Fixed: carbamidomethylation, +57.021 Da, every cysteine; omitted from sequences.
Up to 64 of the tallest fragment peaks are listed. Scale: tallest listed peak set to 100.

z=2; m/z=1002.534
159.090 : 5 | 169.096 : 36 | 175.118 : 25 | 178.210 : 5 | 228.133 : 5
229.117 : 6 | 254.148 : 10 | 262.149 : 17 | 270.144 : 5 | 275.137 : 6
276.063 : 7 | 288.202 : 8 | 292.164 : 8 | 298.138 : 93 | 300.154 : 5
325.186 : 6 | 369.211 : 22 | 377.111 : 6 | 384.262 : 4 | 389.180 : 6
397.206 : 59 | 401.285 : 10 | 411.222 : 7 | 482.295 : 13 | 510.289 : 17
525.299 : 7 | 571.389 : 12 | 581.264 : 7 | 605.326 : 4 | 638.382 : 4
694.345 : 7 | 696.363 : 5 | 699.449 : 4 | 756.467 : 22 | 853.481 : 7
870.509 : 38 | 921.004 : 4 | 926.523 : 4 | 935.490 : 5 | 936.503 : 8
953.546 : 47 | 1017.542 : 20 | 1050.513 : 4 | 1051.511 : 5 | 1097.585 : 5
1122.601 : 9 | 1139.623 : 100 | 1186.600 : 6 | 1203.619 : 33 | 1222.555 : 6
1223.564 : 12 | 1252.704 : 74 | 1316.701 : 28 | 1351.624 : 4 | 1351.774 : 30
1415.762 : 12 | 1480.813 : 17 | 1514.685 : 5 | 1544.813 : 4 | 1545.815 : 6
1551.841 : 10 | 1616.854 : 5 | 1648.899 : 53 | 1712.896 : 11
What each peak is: 175.118 (y1 +R), 288.202 (y2 +I), 401.285 (y3 +L), 571.389 (y5 +GI), 699.449 (y6 +Q), 756.467 (y7 +G), 870.509 (y8 +N), 1017.542 (y9 +M(ox)), 1203.619 (y10 +W), 1316.701 (y11 +L), 1415.762 (y12 +V), 1544.813 (y13 +E), 1712.896 (y15 +PA), 921.004 (y16^2 +K), 292.164 (b2 +YK), 384.262 (y3-NH3), 853.481 (y8-NH3), 953.546 (y9-CH4SO), 1139.623 (y10-CH4SO), 1186.600 (y10-NH3), 1252.704 (y11-CH4SO), 1351.774 (y12-CH4SO), 1480.813 (y13-CH4SO), 1648.899 (y15-CH4SO), 275.137 (b2-NH3), 298.138 (int. PAE), 300.154 (int. AEV), 397.206 (int. PAEV), 510.289 (int. PAEVL), 696.363 (int. PAEVLW), 159.090 (imm. W), 1545.815 (y13 isotope)
Sequences that fit:
1. YKPAEVLWM(ox)NGQGILIR (prob. 99%)
Mods: oxidation on M9
Elemental formula: C92H146N24O24S
Calculated monoisotopic mass: 2003.0663 Da
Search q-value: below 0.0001
Protein: Diaminopimelate decarboxylase (lysA, A5FHY9)
Protein positions: 368-384
Species: Flavobacterium johnsoniae
Precursor neutral mass: 2003.053 Da
Residues whose order the peaks leave open: P3-A4, G13-I14

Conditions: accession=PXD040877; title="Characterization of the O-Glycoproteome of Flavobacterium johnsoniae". Origin (species): Flavobacterium johnsoniae UW101. Conditions of this sample: strain: UW101; material: soluble fraction; extract: SDS-PAGE gel bands, trypsin digest. Protein digestion was performed with trypsin. Acquisition was done on Orbitrap Fusion Lumos.